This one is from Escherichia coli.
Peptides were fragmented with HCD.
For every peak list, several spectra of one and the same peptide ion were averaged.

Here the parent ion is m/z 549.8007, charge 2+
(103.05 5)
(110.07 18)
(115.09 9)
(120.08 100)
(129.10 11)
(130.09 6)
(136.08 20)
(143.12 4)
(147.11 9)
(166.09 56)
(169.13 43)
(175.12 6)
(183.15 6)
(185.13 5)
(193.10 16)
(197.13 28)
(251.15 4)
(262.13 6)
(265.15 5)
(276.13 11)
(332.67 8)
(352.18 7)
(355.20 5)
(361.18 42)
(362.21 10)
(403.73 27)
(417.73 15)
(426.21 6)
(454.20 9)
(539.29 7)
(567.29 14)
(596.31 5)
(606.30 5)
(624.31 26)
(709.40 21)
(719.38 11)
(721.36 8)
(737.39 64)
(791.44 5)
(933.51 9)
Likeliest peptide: GGTTHLGLPVF
Posterior probability: 0.99
Molecular formula: C51H79N13O14
Monoisotopic mass: 1097.5869 Da
Protein: Succinate--CoA ligase [ADP-forming] subunit alpha (sucD, P0AGE9)
Position in protein: 44-54
Organism: Escherichia coli
Order taken from the database: G1-H5
Annotated peaks:
(103.05 5) (?)
(110.07 18) (imm. H)
(115.09 9) (?)
(120.08 100) (imm. F)
(129.10 11) (?)
(130.09 6) (?)
(136.08 20) (?)
(143.12 4) (?)
(147.11 9) (?)
(166.09 56) (y1)
(169.13 43) (internal-PV-CO)
(175.12 6) (?)
(183.15 6) (?)
(185.13 5) (?)
(193.10 16) (?)
(197.13 28) (internal-PV)
(251.15 4) (internal-HL)
(262.13 6) (?)
(265.15 5) (y2)
(276.13 11) (?)
(332.67 8) (?)
(352.18 7) (?)
(355.20 5) (?)
(361.18 42) (?)
(362.21 10) (y3)
(403.73 27) (?)
(417.73 15) (b9^2+)
(426.21 6) (a5)
(454.20 9) (b5)
(539.29 7) (a6)
(567.29 14) (b6)
(596.31 5) (a7)
(606.30 5) (b7-H2O)
(624.31 26) (b7)
(709.40 21) (a8)
(719.38 11) (b8-H2O)
(721.36 8) (?)
(737.39 64) (b8)
(791.44 5) (?)
(933.51 9) (b10)